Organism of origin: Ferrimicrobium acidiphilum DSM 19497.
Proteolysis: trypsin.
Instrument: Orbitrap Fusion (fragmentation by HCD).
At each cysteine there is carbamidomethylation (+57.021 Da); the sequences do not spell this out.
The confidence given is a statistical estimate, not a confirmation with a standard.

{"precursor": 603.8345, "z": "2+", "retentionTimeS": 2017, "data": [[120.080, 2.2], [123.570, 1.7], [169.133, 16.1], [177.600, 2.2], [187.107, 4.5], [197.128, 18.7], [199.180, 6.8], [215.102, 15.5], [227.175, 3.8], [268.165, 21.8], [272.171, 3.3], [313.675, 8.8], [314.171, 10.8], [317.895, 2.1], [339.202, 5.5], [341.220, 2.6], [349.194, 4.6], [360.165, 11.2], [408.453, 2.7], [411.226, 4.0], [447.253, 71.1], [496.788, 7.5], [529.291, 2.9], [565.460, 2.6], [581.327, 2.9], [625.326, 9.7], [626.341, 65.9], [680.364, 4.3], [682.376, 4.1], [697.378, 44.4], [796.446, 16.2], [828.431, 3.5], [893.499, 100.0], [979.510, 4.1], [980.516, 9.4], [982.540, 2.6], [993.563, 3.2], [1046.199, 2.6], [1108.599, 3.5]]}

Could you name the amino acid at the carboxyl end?
R, arginine.

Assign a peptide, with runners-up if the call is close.
VDVPVAPWAPR
Confidence: 0.99
Could also be: none

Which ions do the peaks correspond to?
272.171 y2; 529.291 y4; 626.341 y5; 313.675 y5(2+); 697.378 y6; 349.194 y6(2+); 796.446 y7; 893.499 y8; 447.253 y8(2+); 496.788 y9(2+); 215.102 b2; 314.171 b3; 411.226 b4; 581.327 b6; 187.107 a2; 169.133 internal VP-CO; 197.128 internal VP; 268.165 internal PVA

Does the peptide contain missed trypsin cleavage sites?
Count: 0.